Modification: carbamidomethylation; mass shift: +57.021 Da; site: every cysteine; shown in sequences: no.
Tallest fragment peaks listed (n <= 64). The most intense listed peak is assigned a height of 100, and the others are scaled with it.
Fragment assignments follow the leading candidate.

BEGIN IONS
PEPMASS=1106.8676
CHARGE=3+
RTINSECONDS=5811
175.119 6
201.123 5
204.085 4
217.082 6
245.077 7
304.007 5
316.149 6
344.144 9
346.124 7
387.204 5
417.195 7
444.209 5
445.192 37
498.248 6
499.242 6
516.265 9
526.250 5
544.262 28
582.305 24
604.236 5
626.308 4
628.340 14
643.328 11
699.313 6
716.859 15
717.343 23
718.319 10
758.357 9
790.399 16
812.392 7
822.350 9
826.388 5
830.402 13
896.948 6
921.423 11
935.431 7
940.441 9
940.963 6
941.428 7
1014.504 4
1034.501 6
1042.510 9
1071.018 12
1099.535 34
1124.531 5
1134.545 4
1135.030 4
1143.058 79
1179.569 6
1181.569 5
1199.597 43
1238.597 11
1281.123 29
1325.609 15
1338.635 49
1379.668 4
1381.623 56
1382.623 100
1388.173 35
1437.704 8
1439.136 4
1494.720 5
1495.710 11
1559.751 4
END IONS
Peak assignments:
m/z 175.119: y1
m/z 498.248: y8++
m/z 1179.569: y10
m/z 716.859: y12++
m/z 790.399: y13++
m/z 896.948: y15++
m/z 1042.510: y18++
m/z 1071.018: y19++
m/z 1099.535: y20++
m/z 1143.058: y21++
m/z 1199.597: y22++
m/z 1281.123: y23++
m/z 1338.635: y24++
m/z 1388.173: y25++
m/z 1437.704: y26++
m/z 1559.751: y28++
m/z 201.123: b2
m/z 316.149: b3
m/z 445.192: b4
m/z 544.262: b5
m/z 643.328: b6
m/z 758.357: b7
m/z 921.423: b8
m/z 1034.501: b9
m/z 1134.545: y21-NH3++
m/z 1379.668: y25-NH3++
m/z 526.250: b5-H2O
m/z 417.195: a4
m/z 516.265: a5
m/z 217.082: TD internal
m/z 245.077: DE internal
m/z 344.144: DEV internal
m/z 346.124: TDE internal
Best candidate: VTDEVVDYISGGGFSNVFPRPSYQEEAVTR (confidence 0.99)
Modified residues: none; Molecular formula: C147H220N38O50; Monoisotopic mass: 3317.5841 Da; Error: -0.9 ppm; Share of listed intensity explained: 57%; Bonds covered: 17 of 29; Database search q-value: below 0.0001; Protein's organism: Bos taurus; Residues whose order the peaks leave open: V1-T2, G13-S15, N16-V17, P19-R20, P21-S22, Y23-T29

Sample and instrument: The sample originates from Bos taurus. Conditions of this sample: material: hypothalamic arcuate nucleus. Peptides were produced with trypsin as the protease. Instrument used: Q Exactive HF. Fragmentation used: HCD.